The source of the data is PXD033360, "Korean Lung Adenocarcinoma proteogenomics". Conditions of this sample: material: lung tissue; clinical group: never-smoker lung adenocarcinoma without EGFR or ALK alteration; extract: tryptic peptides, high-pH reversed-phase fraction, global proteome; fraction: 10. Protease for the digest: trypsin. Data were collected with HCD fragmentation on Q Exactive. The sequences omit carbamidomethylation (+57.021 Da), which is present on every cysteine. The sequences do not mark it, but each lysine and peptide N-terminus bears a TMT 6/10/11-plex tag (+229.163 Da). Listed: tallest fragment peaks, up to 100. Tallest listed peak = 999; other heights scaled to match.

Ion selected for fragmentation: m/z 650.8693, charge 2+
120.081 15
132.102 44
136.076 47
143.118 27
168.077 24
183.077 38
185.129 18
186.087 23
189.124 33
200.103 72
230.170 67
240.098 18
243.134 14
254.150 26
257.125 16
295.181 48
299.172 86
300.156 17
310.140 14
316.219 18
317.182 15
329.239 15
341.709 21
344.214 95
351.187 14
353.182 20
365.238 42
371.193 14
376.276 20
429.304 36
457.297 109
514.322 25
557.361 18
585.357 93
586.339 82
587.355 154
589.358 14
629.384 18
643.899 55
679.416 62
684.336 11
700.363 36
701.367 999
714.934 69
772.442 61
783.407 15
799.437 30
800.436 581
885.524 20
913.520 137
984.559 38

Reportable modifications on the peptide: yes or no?
No, none.

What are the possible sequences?
NIEDVIAQGI, 0.99

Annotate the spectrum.
132.102 y1, 189.124 y2, 317.182 y3, 344.214 b1, 457.297 b2, 586.339 b3, 701.367 b4, 800.436 b5, 913.520 b6, 984.559 b7, 299.172 y3-18, 300.156 y3-17, 371.193 y4-17, 684.336 b4-17, 783.407 b5-17, 316.219 a1, 429.304 a2, 772.442 a5, 885.524 a6, 185.129 int. IA, 186.087 int. QG, 200.103 int. AQ, 243.134 int. IE, 257.125 int. AQG, 230.170 cleaved tag

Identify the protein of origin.
Large ribosomal subunit protein P2 (RPLP2, P05387), residues 50 to 59.

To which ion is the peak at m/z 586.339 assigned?
What appears at m/z 586.339 is b3, namely the first 3 residues (NIE), charge 1+.

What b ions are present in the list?
b1, b2, b3, b4, b5, b6 and b7.